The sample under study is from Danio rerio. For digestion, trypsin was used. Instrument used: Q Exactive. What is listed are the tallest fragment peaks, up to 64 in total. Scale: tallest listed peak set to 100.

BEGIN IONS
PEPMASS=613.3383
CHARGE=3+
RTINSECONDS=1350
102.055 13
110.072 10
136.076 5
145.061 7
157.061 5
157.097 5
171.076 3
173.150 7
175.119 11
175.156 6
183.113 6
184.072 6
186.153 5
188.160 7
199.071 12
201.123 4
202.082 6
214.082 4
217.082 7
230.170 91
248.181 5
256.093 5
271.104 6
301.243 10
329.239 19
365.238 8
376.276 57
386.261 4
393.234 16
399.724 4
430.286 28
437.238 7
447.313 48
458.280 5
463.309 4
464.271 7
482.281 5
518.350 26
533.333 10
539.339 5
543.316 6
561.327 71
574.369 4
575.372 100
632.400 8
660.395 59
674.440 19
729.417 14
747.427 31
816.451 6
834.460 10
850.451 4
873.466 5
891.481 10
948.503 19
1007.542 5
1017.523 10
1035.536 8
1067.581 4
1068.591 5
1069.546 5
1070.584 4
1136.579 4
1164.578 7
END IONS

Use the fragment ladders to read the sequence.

Precursor m/z 613.3383, charge 3+, neutral mass 1836.993 Da.

y ladder (C-terminus first), start = water + proton (19.018):
y1 376.276: +357.258 = K(+229.16)
y2 447.313: +71.037 = A
y3 518.350: +71.037 = A
y4 575.372: +57.022 = G
y5 674.440: +99.068 = V
Gap between the last y ion and the whole peptide (MH+): 1163.56 = unidentified residues

The b series goes from the N-terminus, and its starting value is a proton (1.007):
b1 329.239: +328.232 = V with the terminal +229.16
b2 430.286: +101.047 = T
b3 561.327: +131.041 = M
b4 660.395: +99.068 = V
b5 747.427: +87.032 = S
b6 834.460: +87.033 = S
b7 891.481: +57.021 = G
b8 948.503: +57.022 = G
b9 1035.536: +87.033 = S
b10 1164.578: +129.042 = E

The peptide matched here is [TMT6plex]-VTMVSSGGSEVGAAK[TMT6plex]; its mass is calculated as 1837.002 Da.

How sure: confident, 99%
Fragment annotation:
102.055: E immonium
145.061: int. SG
157.097: int. VG
184.072: int. SGG-H2O
199.071: int. SE-H2O
202.082: int. SGG
217.082: int. SE
230.170: intact tag
301.243: a1
329.239: b1
376.276: y1
430.286: b2
447.313: y2
518.350: y3
533.333: a3
543.316: b3-H2O
561.327: b3
575.372: y4
632.400: a4
660.395: b4
674.440: y5
729.417: b5-H2O
747.427: b5
816.451: b6-H2O
834.460: b6
873.466: b7-H2O
891.481: b7
948.503: b8
1007.542: a9
1017.523: b9-H2O
1035.536: b9
1136.579: a10
1164.578: b10